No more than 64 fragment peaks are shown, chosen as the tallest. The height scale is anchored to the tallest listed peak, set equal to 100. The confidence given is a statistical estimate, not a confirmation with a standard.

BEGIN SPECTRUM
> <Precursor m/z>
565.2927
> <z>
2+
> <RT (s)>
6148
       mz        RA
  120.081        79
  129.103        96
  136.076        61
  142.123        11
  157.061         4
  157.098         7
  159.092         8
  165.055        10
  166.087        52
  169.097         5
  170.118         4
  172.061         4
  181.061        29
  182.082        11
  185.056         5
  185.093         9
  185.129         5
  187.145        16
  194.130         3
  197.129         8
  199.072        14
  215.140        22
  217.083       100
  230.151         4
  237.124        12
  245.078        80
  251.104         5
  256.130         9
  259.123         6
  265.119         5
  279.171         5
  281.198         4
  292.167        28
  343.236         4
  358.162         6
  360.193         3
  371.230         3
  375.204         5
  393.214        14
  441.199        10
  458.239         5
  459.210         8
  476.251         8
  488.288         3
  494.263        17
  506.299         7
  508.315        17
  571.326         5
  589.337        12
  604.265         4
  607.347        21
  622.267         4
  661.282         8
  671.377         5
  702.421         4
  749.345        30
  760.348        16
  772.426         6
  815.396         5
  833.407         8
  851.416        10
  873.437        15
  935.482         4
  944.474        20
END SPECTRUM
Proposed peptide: DELTYKTLF (99%)
PTMs: none
Calculated mass: 1128.5703 Da
Mass error: +0.5 ppm
Backbone bonds with an ion: 6 of 8
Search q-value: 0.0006
Precursor neutral mass: 1128.571 Da
Ion assignments:
m/z 166.087: y1
m/z 279.171: y2
m/z 508.315: y4
m/z 671.377: y5
m/z 772.426: y6
m/z 245.078: b2
m/z 358.162: b3
m/z 459.210: b4
m/z 622.267: b5
m/z 851.416: b7
m/z 441.199: b4-H2O
m/z 604.265: b5-H2O
m/z 833.407: b7-H2O
m/z 217.083: a2
m/z 187.145: internal-LT-CO
m/z 197.129: internal-LT-H2O
m/z 215.140: internal-LT
m/z 230.151: internal-KT
m/z 237.124: internal-TY-CO
m/z 265.119: internal-TY
m/z 292.167: internal-YK
m/z 343.236: internal-KTL
m/z 375.204: internal-TYK-H2O
m/z 393.214: internal-TYK
m/z 494.263: internal-TYKT
m/z 506.299: internal-LTYK
m/z 120.081: F immonium
m/z 136.076: Y immonium

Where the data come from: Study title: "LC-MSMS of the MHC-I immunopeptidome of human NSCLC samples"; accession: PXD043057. The biological source of the sample is Homo sapiens. Sample details: material: lung tumor tissue; clinical group: non-small cell lung carcinoma; extract: MHC class I immunoprecipitation (W6/32), eluted peptides. No digest: the peptides were measured without adding a protease. Instrument | orbitrap.